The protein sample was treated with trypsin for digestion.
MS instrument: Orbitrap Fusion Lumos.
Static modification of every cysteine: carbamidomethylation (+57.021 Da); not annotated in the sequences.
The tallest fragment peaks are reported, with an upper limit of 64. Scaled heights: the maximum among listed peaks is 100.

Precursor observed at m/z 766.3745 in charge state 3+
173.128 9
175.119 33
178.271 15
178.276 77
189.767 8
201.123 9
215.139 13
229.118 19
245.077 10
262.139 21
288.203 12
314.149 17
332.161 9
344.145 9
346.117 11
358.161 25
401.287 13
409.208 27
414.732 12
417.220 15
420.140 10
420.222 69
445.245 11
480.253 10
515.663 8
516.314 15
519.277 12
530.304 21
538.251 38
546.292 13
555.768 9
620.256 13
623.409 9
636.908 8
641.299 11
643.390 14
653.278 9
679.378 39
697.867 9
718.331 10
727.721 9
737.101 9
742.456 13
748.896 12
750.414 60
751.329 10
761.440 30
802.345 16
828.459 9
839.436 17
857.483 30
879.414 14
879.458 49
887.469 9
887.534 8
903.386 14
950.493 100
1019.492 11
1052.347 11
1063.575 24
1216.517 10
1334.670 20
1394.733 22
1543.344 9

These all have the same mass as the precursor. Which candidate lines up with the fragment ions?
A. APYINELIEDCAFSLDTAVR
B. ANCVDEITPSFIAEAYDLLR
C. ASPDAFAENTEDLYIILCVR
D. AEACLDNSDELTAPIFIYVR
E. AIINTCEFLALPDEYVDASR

ANCVDEITPSFIAEAYDLLR (B).

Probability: 99%
Peaks accounted for: 175.119 = y1, 288.203 = y2, 314.149 = PSF-H2O internal, 332.161 = PSF internal, 344.145 = VDE internal, 346.117 = b3, 358.161 = DEI internal, 401.287 = y3, 445.245 = PSFI internal, 516.314 = y4, 679.378 = y5, 697.867 = y12 2+, 750.414 = y6, 802.345 = b7, 879.458 = y7, 903.386 = b8, 950.493 = y8, 1063.575 = y9, 1394.733 = y12